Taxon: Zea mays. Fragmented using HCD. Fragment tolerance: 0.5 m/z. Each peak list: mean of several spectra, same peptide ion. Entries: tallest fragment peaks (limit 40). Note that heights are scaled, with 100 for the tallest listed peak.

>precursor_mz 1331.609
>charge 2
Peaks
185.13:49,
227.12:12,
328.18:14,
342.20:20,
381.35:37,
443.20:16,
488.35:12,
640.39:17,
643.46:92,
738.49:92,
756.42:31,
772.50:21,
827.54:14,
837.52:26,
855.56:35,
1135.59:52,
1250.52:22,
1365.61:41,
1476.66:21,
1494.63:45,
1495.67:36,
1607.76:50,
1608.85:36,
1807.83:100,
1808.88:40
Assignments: y10 at 1135.59 | y11 at 1250.52 | y12 at 1365.61 | y13 at 1494.63 | y14 at 1607.76 | y16 at 1807.83 | b6 at 643.46 | b7 at 756.42 | b8 at 855.56 | y7-H2O at 772.50 | y13-H2O at 1476.66 | b4-H2O at 381.35 | b7-H2O at 738.49 | b8-H2O at 837.52 | a8 at 827.54 | y13 13C at 1495.67 | y14 13C at 1608.85 | y16 13C at 1808.88
Potential peptides:
- SVVLEDLVAELEDDDDDKEDEAAK (90%)
Modifications: none | Formula: C110H176N26O50 | Intensity explained: 85% | Backbone bonds with an ion: 8 of 23 | Order not fixed by the main ion series: S1-D6, A9-E10, D15-K24